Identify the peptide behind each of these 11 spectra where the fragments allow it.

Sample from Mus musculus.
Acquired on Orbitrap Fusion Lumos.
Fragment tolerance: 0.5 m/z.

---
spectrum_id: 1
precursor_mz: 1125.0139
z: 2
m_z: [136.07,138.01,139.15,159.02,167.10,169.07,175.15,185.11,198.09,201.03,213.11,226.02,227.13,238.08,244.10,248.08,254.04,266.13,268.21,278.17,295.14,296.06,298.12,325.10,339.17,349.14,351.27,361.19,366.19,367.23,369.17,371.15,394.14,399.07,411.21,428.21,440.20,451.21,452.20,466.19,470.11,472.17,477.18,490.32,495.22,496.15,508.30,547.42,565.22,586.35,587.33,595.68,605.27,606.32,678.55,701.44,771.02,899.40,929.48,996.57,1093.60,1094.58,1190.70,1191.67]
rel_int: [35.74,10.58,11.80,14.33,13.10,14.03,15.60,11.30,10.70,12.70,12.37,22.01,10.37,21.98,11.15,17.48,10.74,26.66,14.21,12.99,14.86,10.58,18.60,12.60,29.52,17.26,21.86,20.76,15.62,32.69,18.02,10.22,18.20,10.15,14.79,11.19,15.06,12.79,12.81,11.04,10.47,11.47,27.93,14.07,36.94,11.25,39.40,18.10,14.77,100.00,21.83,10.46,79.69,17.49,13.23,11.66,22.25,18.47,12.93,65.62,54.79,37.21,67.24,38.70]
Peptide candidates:
1. GAS(ph)PVTPSTT(ph)PPPPTDPQLTK (prob. 35%)
2. GAS(ph)PVTPS(ph)TTPPPPTDPQLTK (prob. 20%)
3. GASPVT(ph)PSTT(ph)PPPPTDPQLTK (prob. 15%)
4. GAS(ph)PVTPST(ph)TPPPPTDPQLTK (prob. 10%)
5. other (prob. 20%)
Same sequence; the site is what is uncertain.
Peaks accounted for (top candidate): 198.09 [b3-H3PO4], 248.08 [y2], 295.14 [b4-H3PO4], 296.06 [b3], 361.19 [y3], 394.14 [b5-H3PO4], 495.22 [b6-H3PO4], 496.15 [b6-H3PO4 isotope], 547.42 [y10++], 565.22 [a6], 586.35 [y5], 587.33 [y5 isotope], 701.44 [y6], 899.40 [y8], 996.57 [y9], 1093.60 [y10], 1094.58 [y10 isotope], 1190.70 [y11], 1191.67 [y11 isotope]

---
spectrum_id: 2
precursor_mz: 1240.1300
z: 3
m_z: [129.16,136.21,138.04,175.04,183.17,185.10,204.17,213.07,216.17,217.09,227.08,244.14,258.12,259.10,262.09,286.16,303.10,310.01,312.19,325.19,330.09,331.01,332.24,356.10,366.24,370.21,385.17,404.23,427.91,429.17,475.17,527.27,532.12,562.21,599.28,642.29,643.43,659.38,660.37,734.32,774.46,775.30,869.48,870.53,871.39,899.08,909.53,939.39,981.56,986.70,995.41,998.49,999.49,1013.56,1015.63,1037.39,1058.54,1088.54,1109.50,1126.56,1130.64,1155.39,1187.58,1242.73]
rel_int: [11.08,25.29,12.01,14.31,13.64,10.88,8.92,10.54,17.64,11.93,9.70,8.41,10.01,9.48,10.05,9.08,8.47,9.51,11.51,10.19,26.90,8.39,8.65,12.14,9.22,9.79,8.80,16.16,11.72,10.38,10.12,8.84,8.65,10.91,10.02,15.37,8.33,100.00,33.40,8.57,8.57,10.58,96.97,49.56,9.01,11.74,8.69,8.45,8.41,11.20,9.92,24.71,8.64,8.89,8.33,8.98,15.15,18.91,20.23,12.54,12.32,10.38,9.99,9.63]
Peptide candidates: no reliable match

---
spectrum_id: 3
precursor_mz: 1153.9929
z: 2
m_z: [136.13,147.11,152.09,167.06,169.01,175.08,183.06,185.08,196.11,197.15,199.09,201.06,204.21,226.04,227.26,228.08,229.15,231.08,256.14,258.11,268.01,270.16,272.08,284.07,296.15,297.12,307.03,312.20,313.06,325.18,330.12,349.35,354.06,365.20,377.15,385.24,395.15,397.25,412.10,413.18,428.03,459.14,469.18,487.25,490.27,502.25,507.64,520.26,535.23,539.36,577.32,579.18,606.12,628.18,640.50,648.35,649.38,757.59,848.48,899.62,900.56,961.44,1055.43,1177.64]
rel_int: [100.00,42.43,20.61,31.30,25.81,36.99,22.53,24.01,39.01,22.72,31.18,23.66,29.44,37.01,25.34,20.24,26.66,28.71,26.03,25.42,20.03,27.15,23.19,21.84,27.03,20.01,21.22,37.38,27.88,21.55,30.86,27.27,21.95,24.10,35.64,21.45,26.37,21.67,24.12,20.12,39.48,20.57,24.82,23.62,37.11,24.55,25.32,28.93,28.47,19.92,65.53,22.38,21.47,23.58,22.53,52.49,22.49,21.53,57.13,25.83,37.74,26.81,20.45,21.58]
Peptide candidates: none found

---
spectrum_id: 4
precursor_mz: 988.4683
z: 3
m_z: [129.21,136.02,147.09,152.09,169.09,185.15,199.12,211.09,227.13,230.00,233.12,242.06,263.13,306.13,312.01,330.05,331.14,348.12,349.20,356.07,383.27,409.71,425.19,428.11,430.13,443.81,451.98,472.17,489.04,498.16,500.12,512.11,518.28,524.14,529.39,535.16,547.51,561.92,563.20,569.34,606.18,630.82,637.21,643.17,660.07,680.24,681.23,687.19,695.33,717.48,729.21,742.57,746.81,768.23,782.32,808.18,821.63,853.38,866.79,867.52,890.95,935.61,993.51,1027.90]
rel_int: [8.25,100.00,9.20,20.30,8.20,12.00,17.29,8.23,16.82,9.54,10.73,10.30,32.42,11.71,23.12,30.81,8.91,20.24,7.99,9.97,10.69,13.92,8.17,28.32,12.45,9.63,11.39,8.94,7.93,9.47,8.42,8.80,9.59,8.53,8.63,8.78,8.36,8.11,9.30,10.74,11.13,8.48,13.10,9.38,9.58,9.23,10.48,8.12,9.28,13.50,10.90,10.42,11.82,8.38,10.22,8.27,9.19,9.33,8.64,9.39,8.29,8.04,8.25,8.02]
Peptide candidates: unknown

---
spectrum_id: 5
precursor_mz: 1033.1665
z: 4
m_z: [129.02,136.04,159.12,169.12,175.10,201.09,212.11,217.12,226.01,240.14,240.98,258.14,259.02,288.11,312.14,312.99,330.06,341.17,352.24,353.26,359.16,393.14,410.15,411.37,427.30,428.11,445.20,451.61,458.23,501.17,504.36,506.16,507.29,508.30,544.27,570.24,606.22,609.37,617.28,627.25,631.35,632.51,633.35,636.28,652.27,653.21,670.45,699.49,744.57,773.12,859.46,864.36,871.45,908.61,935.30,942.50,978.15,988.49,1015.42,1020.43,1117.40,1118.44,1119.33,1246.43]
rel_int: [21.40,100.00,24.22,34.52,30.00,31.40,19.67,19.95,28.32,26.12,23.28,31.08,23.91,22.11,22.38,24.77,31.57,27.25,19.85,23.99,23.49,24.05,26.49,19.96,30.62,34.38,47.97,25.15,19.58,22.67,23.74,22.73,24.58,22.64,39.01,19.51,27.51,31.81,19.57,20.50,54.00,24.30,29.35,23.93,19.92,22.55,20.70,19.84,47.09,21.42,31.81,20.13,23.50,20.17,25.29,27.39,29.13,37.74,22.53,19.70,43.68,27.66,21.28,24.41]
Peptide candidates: unknown

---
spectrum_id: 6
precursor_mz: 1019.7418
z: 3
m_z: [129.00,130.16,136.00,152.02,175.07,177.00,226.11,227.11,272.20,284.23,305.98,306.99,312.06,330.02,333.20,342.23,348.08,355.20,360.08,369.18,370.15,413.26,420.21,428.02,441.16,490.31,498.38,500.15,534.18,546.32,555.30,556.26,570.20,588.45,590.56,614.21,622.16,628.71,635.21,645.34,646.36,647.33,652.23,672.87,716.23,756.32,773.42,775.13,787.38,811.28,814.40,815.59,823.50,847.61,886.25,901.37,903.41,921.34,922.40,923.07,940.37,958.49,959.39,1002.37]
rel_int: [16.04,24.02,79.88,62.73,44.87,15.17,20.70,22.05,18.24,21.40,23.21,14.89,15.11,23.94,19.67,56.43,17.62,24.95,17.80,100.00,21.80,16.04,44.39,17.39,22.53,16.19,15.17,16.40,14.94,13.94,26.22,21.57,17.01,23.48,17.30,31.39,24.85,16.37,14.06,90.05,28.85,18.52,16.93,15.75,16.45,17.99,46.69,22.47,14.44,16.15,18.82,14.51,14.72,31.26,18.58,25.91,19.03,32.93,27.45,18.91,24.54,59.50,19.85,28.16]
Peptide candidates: no confident match

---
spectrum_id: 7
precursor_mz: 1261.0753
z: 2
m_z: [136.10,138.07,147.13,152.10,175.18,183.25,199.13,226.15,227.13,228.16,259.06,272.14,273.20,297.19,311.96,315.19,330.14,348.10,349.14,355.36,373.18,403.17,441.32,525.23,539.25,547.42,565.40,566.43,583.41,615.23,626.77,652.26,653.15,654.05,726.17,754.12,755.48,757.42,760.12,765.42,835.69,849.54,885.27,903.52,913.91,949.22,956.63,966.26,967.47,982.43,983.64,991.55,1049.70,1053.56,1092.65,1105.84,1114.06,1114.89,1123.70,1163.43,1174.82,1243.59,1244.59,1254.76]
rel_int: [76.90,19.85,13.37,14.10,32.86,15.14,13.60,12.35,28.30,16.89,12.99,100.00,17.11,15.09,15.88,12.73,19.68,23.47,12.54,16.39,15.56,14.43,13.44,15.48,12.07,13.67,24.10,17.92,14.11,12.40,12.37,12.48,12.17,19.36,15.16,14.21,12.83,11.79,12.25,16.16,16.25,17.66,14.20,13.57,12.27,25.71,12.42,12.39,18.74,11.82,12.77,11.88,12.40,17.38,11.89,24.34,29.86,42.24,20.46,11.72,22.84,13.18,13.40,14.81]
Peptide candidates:
1. VQSLEGEKLS(ph)PKS(ph)DIS(ph)PLTPR (prob. 70%)
2. VQSLEGEKLS(ph)PKS(ph)DISPLT(ph)PR (prob. 10%)
3. VQS(ph)LEGEKLS(ph)PKSDIS(ph)PLTPR (prob. 5%)
4. other (prob. 15%)
Same sequence; the site is what is uncertain.
Peaks accounted for (top candidate): 175.18 [y1], 272.14 [y2], 297.19 [b3-H2O], 315.19 [b3], 373.18 [y3], 539.25 [b5-H2O], 565.40 [y5-H2O], 583.41 [y5], 652.26 [y6-H3PO4], 765.42 [y7-H3PO4], 956.63 [a9], 967.47 [b9-NH3], 1053.56 [b10-H3PO4]

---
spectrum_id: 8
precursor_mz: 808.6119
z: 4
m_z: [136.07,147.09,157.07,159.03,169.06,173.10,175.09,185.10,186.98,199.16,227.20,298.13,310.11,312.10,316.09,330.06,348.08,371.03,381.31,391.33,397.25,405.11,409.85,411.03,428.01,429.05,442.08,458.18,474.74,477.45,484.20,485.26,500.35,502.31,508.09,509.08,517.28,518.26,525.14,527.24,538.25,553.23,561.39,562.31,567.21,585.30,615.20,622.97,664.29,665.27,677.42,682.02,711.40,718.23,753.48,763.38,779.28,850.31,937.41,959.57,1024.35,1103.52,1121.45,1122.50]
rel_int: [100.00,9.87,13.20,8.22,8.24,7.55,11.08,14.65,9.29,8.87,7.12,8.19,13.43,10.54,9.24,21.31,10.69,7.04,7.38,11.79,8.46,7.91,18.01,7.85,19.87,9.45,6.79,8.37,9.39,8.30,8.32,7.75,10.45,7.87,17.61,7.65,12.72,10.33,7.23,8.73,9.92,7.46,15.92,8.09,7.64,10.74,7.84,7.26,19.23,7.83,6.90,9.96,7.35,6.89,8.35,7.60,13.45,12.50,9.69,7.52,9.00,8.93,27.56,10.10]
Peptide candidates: no peptide assigned

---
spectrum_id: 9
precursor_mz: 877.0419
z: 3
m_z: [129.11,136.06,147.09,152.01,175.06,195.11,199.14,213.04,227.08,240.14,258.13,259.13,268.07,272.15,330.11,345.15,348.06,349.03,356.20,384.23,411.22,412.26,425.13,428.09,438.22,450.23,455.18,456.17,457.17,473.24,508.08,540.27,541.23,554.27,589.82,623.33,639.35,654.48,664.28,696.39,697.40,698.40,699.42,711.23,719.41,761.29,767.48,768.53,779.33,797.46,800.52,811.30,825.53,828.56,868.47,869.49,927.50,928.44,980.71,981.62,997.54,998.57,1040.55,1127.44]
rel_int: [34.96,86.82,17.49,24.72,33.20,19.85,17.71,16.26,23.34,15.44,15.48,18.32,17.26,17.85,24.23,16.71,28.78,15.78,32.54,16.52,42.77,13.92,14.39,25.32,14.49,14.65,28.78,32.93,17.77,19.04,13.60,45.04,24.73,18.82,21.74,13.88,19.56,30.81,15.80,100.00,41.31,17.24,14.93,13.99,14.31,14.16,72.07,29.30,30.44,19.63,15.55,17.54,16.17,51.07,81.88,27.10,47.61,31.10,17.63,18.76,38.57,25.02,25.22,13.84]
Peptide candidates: no confident match

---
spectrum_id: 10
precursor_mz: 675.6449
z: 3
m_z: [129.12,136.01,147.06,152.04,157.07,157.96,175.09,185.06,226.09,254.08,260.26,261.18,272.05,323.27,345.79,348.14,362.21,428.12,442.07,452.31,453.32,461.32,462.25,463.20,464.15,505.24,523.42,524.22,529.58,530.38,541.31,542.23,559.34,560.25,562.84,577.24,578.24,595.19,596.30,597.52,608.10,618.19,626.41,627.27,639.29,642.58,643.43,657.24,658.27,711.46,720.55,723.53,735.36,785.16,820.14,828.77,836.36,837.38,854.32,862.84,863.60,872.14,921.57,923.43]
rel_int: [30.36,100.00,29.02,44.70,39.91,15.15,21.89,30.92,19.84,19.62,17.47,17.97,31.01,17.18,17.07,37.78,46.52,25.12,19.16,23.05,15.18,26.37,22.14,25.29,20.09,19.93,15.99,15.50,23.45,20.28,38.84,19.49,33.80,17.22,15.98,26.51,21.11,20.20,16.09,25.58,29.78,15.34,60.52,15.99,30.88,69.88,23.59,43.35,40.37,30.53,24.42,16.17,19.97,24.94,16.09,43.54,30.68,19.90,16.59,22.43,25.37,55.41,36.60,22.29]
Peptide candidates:
1. SPSSESS(ph)PQHPTPPTRPR (prob. 70%)
2. SPSSES(ph)SPQHPTPPTRPR (prob. 15%)
3. SPS(ph)SESSPQHPTPPTRPR (prob. 10%)
Same sequence; the site is what is uncertain.
Peaks accounted for (top candidate): 157.07 [a2 or y1-H2O], 175.09 [y1], 185.06 [b2], 254.08 [b3-H2O or y2-H2O], 272.05 [y2 or b3], 362.21 [y6++], 428.12 [y3], 461.32 [y8++], 626.41 [y5], 627.27 [y5 isotope], 642.58 [y11++], 720.55 [y13-H3PO4++], 723.53 [y6], 785.16 [y14-H3PO4++], 828.77 [b16-H3PO4++ or y15-H3PO4++], 872.14 [y16-H3PO4++], 921.57 [y8]

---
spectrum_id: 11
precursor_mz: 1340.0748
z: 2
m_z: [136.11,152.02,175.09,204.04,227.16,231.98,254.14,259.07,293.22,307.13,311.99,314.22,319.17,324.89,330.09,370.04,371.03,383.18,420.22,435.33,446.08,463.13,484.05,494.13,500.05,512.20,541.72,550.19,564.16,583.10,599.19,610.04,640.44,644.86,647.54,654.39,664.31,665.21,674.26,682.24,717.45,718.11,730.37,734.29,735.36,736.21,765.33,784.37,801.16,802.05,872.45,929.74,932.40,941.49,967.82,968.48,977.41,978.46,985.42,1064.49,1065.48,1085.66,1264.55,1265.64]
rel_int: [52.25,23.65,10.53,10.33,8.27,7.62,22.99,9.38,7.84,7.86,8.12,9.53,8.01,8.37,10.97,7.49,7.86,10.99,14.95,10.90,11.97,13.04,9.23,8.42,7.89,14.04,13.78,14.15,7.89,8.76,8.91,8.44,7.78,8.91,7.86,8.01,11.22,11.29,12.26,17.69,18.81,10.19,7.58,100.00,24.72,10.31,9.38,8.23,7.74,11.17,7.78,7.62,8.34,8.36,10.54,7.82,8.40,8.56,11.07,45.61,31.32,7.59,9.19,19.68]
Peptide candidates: unidentified